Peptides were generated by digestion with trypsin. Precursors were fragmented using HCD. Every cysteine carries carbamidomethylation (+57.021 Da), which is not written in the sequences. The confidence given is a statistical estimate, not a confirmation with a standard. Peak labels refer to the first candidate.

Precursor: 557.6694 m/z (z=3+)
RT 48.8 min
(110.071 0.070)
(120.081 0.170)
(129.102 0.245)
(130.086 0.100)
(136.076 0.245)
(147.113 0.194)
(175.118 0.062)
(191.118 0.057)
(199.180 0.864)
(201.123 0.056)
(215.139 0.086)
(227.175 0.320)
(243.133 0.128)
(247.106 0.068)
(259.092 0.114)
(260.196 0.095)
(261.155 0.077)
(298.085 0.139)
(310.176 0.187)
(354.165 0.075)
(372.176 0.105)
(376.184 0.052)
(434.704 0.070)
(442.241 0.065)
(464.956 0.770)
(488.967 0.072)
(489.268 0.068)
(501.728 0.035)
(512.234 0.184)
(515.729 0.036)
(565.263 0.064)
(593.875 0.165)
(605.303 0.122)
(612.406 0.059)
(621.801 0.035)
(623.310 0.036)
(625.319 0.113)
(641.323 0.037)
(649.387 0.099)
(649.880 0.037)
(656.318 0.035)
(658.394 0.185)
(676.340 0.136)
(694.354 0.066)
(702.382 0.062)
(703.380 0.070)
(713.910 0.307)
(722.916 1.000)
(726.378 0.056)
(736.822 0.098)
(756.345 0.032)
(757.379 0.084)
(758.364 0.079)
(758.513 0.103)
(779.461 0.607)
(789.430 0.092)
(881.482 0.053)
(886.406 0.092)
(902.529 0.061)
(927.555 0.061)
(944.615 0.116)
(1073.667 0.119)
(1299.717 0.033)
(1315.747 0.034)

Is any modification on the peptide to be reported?
No.

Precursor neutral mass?
Applying (m/z − 1.00728) × 3 yields 1669.986 Da.

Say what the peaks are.
147.113 y(1) | 260.196 y(2) | 758.513 y(6) | 944.615 y(8) | 593.875 y(10)(2+) | 658.394 y(11)(2+) | 722.916 y(12)(2+) | 779.461 y(13)(2+) | 227.175 b(2) | 129.102 y(1)-H2O | 130.086 y(1)-NH3 | 612.406 y(5)-H2O | 649.387 y(11)-H2O(2+) | 649.880 y(11)-NH3(2+) | 713.910 y(12)-H2O(2+) | 199.180 a(2) | 215.139 internal-LE-CO | 243.133 internal-LE | 259.092 internal-EE | 354.165 internal-LEE-H2O | 372.176 internal-LEE

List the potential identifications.
ILEEIESVKEKLLK
Probability correct: 0.99

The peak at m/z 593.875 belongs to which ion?
m/z 593.875 represents y(10)(2+), namely the last 10 residues (IESVKEKLLK), charge 2+.

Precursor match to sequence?
The calculated m/z equals 557.6695; accordingly, the error equals -0.1 ppm.

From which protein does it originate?
POTE ankyrin domain family member B2 (POTEB2, H3BUK9), residues 517 to 530 (shared; other genes: 2).

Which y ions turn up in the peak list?
y1, y2, y6, y8, y10, y11, y12 and y13.